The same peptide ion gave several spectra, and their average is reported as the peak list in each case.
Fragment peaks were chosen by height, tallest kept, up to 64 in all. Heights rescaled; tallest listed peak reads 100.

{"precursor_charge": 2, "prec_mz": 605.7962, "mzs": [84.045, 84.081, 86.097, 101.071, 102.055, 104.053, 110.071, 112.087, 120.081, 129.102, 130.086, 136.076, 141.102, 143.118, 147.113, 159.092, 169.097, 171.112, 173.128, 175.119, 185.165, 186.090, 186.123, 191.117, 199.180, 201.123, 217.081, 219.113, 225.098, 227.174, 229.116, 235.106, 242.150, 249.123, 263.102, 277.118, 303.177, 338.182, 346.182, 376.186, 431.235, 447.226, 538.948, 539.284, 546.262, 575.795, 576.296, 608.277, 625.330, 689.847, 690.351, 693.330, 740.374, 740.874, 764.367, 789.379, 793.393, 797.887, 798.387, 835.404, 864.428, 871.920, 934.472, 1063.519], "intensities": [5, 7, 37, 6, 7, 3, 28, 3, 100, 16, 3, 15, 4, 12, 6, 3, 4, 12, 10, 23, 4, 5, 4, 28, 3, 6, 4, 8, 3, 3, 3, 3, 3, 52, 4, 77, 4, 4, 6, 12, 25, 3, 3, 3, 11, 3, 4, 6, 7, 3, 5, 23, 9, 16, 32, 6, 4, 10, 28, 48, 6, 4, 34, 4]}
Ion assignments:
84.045: immonium E-H2O
101.071: immonium Q
102.055: immonium E
112.087: immonium R-NH3
120.081: immonium F
143.118: VA-CO internal
171.112: VA internal
175.119: y1
186.090: QG internal
191.117: AF-CO internal
201.123: EV-CO internal
219.113: AF internal
229.116: EV internal
235.106: FD-CO internal
242.150: VAA internal
249.123: a2
263.102: FD internal
277.118: b2
303.177: y3
376.186: b3
431.235: y4
447.226: b4
546.262: y5
693.330: y6
764.367: y7
835.404: y8
934.472: y9
1063.519: y10
First choice: FEVAAFDQGAR
Est. probability: 0.99
Backbone bonds with an ion: 9 of 10; Source protein: Ornithine carbamoyltransferase subunit F (argF, P06960); Location: 63-73; Organism: Escherichia coli; Residues whose order the peaks leave open: G9-A10

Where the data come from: Taxonomy: Escherichia coli. Fragmentation: HCD.